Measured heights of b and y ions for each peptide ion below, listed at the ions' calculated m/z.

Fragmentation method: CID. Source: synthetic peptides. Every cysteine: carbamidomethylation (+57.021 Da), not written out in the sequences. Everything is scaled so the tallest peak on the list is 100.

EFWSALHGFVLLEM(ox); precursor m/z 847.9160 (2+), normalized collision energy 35
pk 277.118 19 [b2]
pk 295.096 21 [y2]
pk 408.180 44 [y3]
pk 463.198 1 [b3]
pk 521.264 48 [y4]
pk 550.230 1 [b4]
pk 587.788 2 [b10 2+]
pk 616.821 2 [y11 2+]
pk 620.332 19 [y5]
pk 621.267 7 [b5]
pk 644.330 8 [b11 2+]
pk 700.872 9 [b12 2+]
pk 709.860 8 [y12 2+]
pk 734.351 6 [b6]
pk 765.393 23 [b13 2+]
pk 767.401 4 [y6]
pk 783.395 3 [y13 2+]
pk 824.422 8 [y7]
pk 871.410 6 [b7]
pk 928.431 3 [b8]
pk 961.481 7 [y8]
pk 1074.565 8 [y9]
pk 1075.500 34 [b9]
pk 1145.602 4 [y10]
pk 1174.568 100 [b10]
pk 1232.634 8 [y11]
pk 1287.652 94 [b11]
pk 1400.736 87 [b12]
pk 1529.779 27 [b13]

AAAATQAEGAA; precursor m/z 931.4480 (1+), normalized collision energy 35
pk 514.262 5 [b6]
pk 546.252 2 [y6]
pk 585.299 8 [b7]
pk 647.299 4 [y7]
pk 714.342 20 [b8]
pk 718.337 2 [y8]
pk 771.363 20 [b9]
pk 789.374 4 [y9]
pk 842.400 100 [b10]

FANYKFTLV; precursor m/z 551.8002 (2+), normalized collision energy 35
pk 219.113 34 [b2]
pk 231.170 29 [y2]
pk 332.218 5 [y3]
pk 333.156 15 [b3]
pk 436.719 3 [b7 2+]
pk 442.747 17 [y7 2+]
pk 478.266 4 [y8 2+]
pk 479.286 63 [y4]
pk 493.261 99 [b8 2+]
pk 496.219 35 [b4]
pk 607.381 27 [y5]
pk 624.314 12 [b5]
pk 770.445 28 [y6]
pk 771.382 21 [b6]
pk 872.430 54 [b7]
pk 884.488 98 [y7]
pk 955.525 5 [y8]
pk 985.514 100 [b8]

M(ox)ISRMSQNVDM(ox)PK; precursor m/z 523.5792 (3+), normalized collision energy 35
pk 244.166 4 [y2]
pk 252.634 2 [b4 2+]
pk 261.127 10 [b2]
pk 318.154 1 [b5 2+]
pk 348.159 2 [b3]
pk 360.173 2 [y6 2+]
pk 361.670 9 [b6 2+]
pk 391.201 6 [y3]
pk 424.203 4 [y7 2+]
pk 425.699 14 [b7 2+]
pk 467.719 9 [y8 2+]
pk 482.721 32 [b8 2+]
pk 504.260 2 [b4]
pk 506.228 65 [y4]
pk 532.255 6 [b9 2+]
pk 533.239 4 [y9 2+]
pk 589.768 2 [b10 2+]
pk 605.296 18 [y5]
pk 611.289 6 [y10 2+]
pk 635.300 4 [b5]
pk 654.805 100 [y11 2+]
pk 663.286 4 [b11 2+]
pk 711.347 11 [y12 2+]
pk 719.339 24 [y6]
pk 722.332 6 [b6]
pk 847.398 4 [y7]
pk 850.391 4 [b7]
pk 964.434 2 [b8]

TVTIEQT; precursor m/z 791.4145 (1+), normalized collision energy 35
pk 248.124 5 [y2]
pk 302.171 4 [b3]
pk 377.167 19 [y3]
pk 415.255 14 [b4]
pk 490.251 13 [y4]
pk 544.298 55 [b5]
pk 591.298 47 [y5]
pk 672.356 100 [b6]
pk 690.367 2 [y6]